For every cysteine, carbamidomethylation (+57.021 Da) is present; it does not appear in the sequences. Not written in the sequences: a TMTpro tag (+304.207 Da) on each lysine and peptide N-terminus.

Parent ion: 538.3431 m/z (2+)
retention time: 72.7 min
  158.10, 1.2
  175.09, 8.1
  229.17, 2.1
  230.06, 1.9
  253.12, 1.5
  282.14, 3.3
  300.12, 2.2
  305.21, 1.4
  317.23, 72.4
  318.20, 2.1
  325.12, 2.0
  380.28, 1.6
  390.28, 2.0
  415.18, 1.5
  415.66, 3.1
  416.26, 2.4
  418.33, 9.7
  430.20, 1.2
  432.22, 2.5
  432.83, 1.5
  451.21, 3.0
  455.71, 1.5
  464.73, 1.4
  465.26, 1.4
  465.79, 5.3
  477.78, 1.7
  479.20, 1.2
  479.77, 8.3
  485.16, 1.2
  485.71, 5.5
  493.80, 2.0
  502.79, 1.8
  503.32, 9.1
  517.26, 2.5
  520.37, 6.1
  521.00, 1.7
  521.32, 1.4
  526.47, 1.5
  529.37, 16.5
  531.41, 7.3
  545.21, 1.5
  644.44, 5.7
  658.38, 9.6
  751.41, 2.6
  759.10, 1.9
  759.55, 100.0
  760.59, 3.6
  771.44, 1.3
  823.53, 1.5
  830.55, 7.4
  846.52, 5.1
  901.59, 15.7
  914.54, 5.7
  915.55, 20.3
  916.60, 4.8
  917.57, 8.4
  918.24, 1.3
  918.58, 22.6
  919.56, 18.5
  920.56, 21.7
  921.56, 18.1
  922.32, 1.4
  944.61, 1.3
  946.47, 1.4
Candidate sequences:
1) LLLDAAR, probability 0.65
2) LIIDAAR, probability 0.30
These differ only by I and L, which have the same mass.
Measured neutral mass: 1074.672 Da
Explained peaks (best match): [(175.09, "y1"), (229.17, "y2-NH3"), (300.12, "y3-NH3"), (317.23, "y3"), (390.28, "a1"), (418.33, "b1"), (432.22, "y4"), (503.32, "a2"), (529.37, "p-H2O(2+)"), (531.41, "b2"), (644.44, "b3"), (658.38, "y6"), (759.55, "b4"), (760.59, "b4+i"), (830.55, "b5"), (901.59, "b6")]

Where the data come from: Sample origin: Streptomyces formicae. Sample details: material: whole-cell biomass; medium: SFM agar; time: 5 days growth. Protease for the digest: trypsin. The mass spectrometer used was Orbitrap Eclipse, with CID as the fragmentation method. Fragment m/z values are accurate only to about 0.5.